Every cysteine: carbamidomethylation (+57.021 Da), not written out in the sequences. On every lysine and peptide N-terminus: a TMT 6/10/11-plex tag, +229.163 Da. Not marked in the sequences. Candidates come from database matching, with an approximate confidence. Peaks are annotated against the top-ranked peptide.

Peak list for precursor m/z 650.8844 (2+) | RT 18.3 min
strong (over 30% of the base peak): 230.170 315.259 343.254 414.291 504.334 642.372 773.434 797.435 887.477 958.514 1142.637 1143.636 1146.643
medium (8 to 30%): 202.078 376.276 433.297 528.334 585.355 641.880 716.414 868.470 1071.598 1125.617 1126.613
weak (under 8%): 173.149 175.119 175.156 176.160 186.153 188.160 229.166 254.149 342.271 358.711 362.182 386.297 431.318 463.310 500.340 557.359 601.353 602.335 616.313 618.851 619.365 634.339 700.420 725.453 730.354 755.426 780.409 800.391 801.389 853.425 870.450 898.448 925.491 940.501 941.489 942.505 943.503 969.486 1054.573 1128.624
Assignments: 376.28 (y1) | 433.30 (y2) | 504.33 (y3) | 619.37 (y4) | 716.41 (y5) | 358.71 (y5^2) | 773.43 (y6) | 887.48 (y7) | 958.51 (y8) | 343.25 (b1) | 414.29 (b2) | 528.33 (b3) | 585.36 (b4) | 797.44 (b6) | 868.47 (b7) | 925.49 (b8) | 601.35 (y4-H2O) | 602.34 (y4-NH3) | 755.43 (y6-H2O) | 870.45 (y7-NH3) | 940.50 (y8-H2O) | 941.49 (y8-NH3) | 780.41 (b6-NH3) | 315.26 (a1) | 386.30 (a2) | 500.34 (a3) | 557.36 (a4) | 641.88 (parent-H2O^2) | 642.37 (parent-NH3^2) | 230.17 (tag ion)
Sequence: IANGPDAGK
Estimated confidence: 99%
Elemental formula: C51[13C]8H99N13[15N]2O17; Calculated monoisotopic mass: 1299.7552 Da; Error: -0.8 ppm; Bond coverage: 8 of 8; Order taken from the database: none

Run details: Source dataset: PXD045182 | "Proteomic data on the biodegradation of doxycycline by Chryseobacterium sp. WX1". Sample origin: Chryseobacterium sp. P567. Sample details: strain: WX1; material: cells; time: 24 h; medium: doxycycline degradation medium. The protease here was trypsin. Acquisition details: instrument Orbitrap Exploris 480, fragmentation HCD.